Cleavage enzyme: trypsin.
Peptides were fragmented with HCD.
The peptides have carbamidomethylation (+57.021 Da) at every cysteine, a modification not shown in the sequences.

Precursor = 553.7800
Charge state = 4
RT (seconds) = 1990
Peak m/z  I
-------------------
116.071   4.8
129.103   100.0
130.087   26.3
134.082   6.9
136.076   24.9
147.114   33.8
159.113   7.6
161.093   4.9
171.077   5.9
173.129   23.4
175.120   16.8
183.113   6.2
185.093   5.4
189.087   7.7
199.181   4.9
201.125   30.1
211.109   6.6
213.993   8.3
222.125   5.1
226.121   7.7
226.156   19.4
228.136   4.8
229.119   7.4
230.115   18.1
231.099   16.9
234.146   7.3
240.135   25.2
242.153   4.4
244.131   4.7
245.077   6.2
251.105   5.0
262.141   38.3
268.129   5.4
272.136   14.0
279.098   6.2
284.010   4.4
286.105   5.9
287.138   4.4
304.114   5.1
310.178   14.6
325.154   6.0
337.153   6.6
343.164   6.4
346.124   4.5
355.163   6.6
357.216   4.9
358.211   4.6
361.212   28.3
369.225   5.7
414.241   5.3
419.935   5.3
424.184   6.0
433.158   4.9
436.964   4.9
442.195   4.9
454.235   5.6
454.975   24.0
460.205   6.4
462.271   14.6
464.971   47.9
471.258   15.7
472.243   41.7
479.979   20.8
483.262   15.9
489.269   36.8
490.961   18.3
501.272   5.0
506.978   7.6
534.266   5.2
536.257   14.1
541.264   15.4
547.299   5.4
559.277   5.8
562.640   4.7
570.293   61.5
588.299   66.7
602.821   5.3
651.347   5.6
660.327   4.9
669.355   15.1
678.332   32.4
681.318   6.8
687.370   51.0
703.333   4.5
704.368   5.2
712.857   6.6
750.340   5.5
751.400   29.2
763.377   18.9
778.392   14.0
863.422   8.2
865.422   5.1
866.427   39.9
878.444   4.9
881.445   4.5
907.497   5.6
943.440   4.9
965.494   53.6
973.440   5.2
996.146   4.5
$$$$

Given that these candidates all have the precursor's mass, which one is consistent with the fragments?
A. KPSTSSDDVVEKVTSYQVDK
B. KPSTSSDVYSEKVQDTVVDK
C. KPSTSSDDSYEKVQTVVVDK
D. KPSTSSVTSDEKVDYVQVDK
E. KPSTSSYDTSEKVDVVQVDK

Candidate D: KPSTSSVTSDEKVDYVQVDK. Count the b and y ions that match: 9 for A, 8 for B, 8 for C, 15 for D and 8 for E.

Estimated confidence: 0.99
Ions assigned: 147.114 (y_1 +K) | 262.141 (y_2 +D) | 361.212 (y_3 +V) | 489.269 (y_4 +Q) | 751.400 (y_6 +YV) | 866.427 (y_7 +D) | 965.494 (y_8 +V) | 547.299 (y_9(2+) +K) | 712.857 (y_12(2+) +SDE) | 763.377 (y_13(2+) +T) | 226.156 (b_2 +KP) | 414.241 (b_4 +ST) | 501.272 (b_5 +S) | 588.299 (b_6 +S) | 687.370 (b_7 +V) | 129.103 (y_1-H2O) | 130.087 (y_1-NH3) | 244.131 (y_2-H2O) | 471.258 (y_4-H2O) | 472.243 (y_4-NH3) | 602.821 (y_10-H2O(2+)) | 660.327 (y_11-H2O(2+)) | 483.262 (b_5-H2O) | 570.293 (b_6-H2O) | 669.355 (b_7-H2O) | 973.440 (b_10-NH3) | 161.093 (internal ST-CO) | 171.077 (internal ST-H2O) | 173.129 (internal VT-CO) | 183.113 (internal VT-H2O) | 185.093 (internal PS) | 189.087 (internal ST) | 201.125 (internal VT) | 228.136 (internal VQ) | 245.077 (internal DE) | 251.105 (internal DY-CO) | 279.098 (internal DY) | 286.105 (internal TSD-H2O) | 304.114 (internal TSD) | 343.164 (internal QVD) | 357.216 (internal EKV) | 433.158 (internal TSDE) | 460.205 (internal SDEK) | 559.277 (internal PSTSSV) | 136.076 (immonium Y)